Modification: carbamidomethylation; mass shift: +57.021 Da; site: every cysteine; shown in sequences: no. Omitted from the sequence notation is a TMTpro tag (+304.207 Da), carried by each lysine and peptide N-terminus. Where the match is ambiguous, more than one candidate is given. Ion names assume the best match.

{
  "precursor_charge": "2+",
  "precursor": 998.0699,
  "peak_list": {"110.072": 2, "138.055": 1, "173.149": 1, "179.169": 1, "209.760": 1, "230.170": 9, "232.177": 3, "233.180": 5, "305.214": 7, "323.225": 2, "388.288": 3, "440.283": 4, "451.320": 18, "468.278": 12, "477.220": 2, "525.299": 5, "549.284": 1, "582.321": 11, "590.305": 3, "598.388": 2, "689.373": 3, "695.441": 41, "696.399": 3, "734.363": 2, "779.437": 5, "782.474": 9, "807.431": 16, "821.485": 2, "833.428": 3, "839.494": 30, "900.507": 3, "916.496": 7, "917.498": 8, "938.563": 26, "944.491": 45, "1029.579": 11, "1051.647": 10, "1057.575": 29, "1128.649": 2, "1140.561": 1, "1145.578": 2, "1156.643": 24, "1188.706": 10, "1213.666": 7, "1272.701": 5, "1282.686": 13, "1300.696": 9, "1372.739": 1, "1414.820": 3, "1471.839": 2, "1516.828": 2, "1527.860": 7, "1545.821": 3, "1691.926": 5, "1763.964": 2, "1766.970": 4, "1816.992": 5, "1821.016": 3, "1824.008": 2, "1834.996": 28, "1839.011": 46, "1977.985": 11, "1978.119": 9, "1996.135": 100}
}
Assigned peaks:
451.320,y1 +K
598.388,y2 +F
695.441,y3 +P
782.474,y4 +S
839.494,y5 +G
938.563,y6 +V
1051.647,y7 +I
1188.706,y8 +H
1527.860,y12
468.278,b1 +Y
525.299,b2 +G
582.321,b3 +G
807.431,b5 +PQ
944.491,b6 +H
1057.575,b7 +I
1156.643,b8 +V
1213.666,b9 +G
1300.696,b10 +S
821.485,y5-H2O
1282.686,b10-H2O
440.283,a1
779.437,a5
916.496,a6
1029.579,a7
1128.649,a8
1272.701,a10
110.072,immonium H
305.214,cleaved tag
Best match: YGGPQHIVGSPFK [very high, 99%]
Mods: only the fixed ones; Calculated monoisotopic mass: 1994.1235 Da; Error: +0.9 ppm; Share of listed intensity explained: 57%; Backbone bonds with an ion: 11 of 12; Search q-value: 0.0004; Source protein: Filamin-C (FLNC, A0A9F5IMK9); Protein positions: 2580-2592; Order taken from the database: P4-Q5

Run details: Species: Python bivittatus. Experimental condition: material: heart ventricle tissue; mixed: pooled feeding timepoints (TMT multiplex). The enzyme used for digestion was trypsin. MS used: Q Exactive HF-X. The software merged each recognised isotope cluster into one peak at charge 1.